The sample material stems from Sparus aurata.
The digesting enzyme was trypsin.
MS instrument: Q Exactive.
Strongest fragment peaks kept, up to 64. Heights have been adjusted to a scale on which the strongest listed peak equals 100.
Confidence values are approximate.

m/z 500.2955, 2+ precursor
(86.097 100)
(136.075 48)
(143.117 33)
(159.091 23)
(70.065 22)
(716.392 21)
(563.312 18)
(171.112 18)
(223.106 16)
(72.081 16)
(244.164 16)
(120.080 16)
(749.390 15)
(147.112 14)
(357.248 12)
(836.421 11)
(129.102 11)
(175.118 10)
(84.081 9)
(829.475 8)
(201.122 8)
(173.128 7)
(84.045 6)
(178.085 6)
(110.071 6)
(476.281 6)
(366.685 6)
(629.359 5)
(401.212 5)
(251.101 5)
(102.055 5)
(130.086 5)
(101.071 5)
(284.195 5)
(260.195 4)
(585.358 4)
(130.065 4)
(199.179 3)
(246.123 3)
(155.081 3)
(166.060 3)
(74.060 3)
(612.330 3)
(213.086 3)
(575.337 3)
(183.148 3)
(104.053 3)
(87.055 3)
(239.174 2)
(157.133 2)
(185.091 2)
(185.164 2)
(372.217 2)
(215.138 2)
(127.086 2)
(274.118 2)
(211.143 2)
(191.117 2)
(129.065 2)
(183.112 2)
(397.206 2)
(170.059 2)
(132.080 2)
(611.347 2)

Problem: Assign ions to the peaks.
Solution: 147.112 y1, 260.195 y2, 357.248 y3, 629.359 y6, 716.392 y7, 829.475 y8, 171.112 b2, 284.195 b3, 129.102 y1-H2O, 130.086 y1-NH3, 611.347 y6-H2O, 612.330 y6-NH3, 143.117 a2, 173.128 internal LS-CO, 183.112 internal LS-H2O, 183.148 internal PL-CO, 185.091 internal SP, 201.122 internal LS, 211.143 internal PL, 70.065 P immonium, 84.045 Q-NH3 immonium, 84.081 K-NH3 immonium, 86.097 L/I immonium, 101.071 Q immonium

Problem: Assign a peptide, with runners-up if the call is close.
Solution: GLLSQGSPLK
Conf.: near certain
Likely also present: YSWSSTLR (2+), giving 175.118 y1, 251.101 b2, 476.281 y4, 563.312 y5, 749.390 y6, 836.421 y7